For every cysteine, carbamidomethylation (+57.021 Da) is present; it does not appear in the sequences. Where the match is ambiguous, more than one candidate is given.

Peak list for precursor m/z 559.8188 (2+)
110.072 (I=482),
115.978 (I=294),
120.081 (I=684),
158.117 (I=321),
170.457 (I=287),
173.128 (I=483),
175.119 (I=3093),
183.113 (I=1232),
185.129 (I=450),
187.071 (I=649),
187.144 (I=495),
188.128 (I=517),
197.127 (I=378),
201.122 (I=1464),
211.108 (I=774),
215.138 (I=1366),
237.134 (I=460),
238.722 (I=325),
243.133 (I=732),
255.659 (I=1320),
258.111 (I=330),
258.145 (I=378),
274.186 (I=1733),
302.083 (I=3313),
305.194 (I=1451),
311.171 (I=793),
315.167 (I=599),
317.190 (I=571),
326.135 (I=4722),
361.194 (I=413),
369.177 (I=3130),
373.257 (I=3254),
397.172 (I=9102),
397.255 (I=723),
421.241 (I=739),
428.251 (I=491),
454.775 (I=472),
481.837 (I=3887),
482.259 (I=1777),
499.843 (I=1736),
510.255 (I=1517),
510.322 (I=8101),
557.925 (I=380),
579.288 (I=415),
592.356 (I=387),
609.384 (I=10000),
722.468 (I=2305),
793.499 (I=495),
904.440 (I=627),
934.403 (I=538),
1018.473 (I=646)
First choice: [-17.0265]-QVDAIVHVVR, probability 0.99
Mods: cyclisation to pyroglutamate on the N-terminus | Elemental formula: C50H83N15O14 | Calculated monoisotopic mass: 1117.6244 Da | Error: -1.2 ppm | Explained intensity: 70% | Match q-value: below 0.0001 | Precursor neutral mass: 1117.623 Da | Residues the ladder does not order: Q1-V2
Marked peaks: imm. H (110.072), y1 (175.119), a2 (183.113), internal AI (185.129), internal DA (187.071), b2 (211.108), internal VH (237.134), y2 (274.186), y5++ (305.194), b3 (326.135), a4 (369.177), y3 (373.257), b4 (397.172), y7++ (397.255), y8++ (454.775), a5 (482.259), b5 (510.255), y4 (510.322), y5-NH3 (592.356), y5 (609.384), y6 (722.468), y7 (793.499)

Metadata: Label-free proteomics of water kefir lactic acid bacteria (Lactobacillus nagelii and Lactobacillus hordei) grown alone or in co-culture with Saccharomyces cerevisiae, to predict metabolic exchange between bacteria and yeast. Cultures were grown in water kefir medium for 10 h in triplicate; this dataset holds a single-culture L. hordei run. The sample: organism: Liquorilactobacillus hordei; strain: TMW 1.1822; material: whole culture cells; treatment: none (single culture); time: 10 hour; medium: water kefir medium. The enzyme used for digestion was trypsin. Setup: Q Exactive HF, HCD.